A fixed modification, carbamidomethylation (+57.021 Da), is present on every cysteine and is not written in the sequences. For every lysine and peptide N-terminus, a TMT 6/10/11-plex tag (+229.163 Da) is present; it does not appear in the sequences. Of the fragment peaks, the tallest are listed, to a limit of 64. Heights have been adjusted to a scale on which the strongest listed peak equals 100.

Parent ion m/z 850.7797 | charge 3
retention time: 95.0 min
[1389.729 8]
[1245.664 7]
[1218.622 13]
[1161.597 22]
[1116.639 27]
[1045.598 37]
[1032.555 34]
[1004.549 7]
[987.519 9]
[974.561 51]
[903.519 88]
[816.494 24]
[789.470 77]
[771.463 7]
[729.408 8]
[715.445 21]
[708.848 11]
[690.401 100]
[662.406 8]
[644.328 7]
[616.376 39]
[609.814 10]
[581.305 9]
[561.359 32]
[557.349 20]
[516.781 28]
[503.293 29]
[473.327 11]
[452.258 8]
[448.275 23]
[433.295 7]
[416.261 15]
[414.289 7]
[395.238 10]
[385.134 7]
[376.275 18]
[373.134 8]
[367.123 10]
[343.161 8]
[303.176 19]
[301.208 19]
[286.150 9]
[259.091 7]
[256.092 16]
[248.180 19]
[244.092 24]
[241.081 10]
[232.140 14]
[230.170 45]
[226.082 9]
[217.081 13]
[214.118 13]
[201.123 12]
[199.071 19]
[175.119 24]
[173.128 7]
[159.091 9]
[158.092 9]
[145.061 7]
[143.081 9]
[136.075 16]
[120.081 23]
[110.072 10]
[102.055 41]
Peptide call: AFLEVNEEGSEAAASTVISIAGR [99%]
Elemental formula: C107[13C]4H181N28[15N]O39 | Calculated mass: 2549.3176 Da | Intensity explained: 79% | Bond coverage: 20 of 22 | Protein: Antithrombin-III (SERPINC1, P41361) | Residues: 404-426 | Organism: Bos taurus | Neutral mass: 2549.317 Da | Order taken from the database: S10-E11, A14-S15
Peak identities: imm(E) 102.055 | imm(F) 120.081 | int AA 143.081 | int GS 145.061 | y1-NH3 158.092 | int TV-CO 173.128 | y1 175.119 | int SE-H2O 199.071 | int TV 201.123 | int VN 214.118 | int SE 217.081 | int NE-H2O 226.082 | cleaved tag 230.170 | y2 232.140 | int EE-H2O 241.081 | int NE 244.092 | int EE 259.091 | y3-NH3 286.150 | b1 301.208 | y3 303.176 | int EVN 343.161 | int NEE 373.134 | y4 416.261 | b2 448.275 | y5 503.293 | b3 561.359 | y6 616.376 | a4 662.406 | b4 690.401 | y7 715.445 | b5-H2O 771.463 | b5 789.470 | y8 816.494 | b6 903.519 | y10 974.561 | b7 1032.555 | y11 1045.598 | y12 1116.639 | b8 1161.597 | b9 1218.622 | y15 1389.729

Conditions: Material from Bos taurus was analysed. Recorded for this sample: strain: Holstein; material: blood plasma. The protease here was trypsin. Instrument: Q Exactive Plus.